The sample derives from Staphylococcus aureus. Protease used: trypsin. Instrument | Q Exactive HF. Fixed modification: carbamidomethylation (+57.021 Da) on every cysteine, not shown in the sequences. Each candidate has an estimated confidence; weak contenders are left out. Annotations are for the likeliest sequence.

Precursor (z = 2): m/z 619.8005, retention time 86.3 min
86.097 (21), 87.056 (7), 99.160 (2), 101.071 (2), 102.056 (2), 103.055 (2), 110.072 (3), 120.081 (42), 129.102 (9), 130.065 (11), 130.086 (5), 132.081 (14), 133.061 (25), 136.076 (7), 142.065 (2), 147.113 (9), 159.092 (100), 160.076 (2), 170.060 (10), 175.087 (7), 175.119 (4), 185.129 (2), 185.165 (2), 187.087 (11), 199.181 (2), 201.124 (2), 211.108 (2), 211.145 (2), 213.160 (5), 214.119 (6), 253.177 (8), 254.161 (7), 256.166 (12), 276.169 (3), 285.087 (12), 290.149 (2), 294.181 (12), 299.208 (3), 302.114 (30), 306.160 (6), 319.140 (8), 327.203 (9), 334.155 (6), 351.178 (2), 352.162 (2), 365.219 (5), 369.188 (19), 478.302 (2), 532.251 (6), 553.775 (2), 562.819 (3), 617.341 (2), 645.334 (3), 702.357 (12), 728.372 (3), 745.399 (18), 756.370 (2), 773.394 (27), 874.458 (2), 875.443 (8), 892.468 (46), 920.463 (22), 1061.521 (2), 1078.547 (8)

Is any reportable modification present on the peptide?
No, none to report.

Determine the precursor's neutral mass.
1237.586 Da, i.e. (m/z − 1.00728) × 2.

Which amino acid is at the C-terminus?
Asparagine [N].

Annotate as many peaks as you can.
133.061  y1
319.140  y2
254.161  b2
369.188  b3
532.251  b4
645.334  b5
702.357  b6
773.394  b7
920.463  b8
553.775  b9(2+)
302.114  y2-NH3
351.178  b3-H2O
352.162  b3-NH3
756.370  b7-NH3
617.341  a5
745.399  a7
892.468  a8
306.160  internal FW-CO
334.155  internal FW
86.097  Imm-L/I
87.056  Imm-N
120.081  Imm-F
136.076  Imm-Y
159.092  Imm-W

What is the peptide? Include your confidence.
RPDYIGAFWN
Certainty: secure, 99%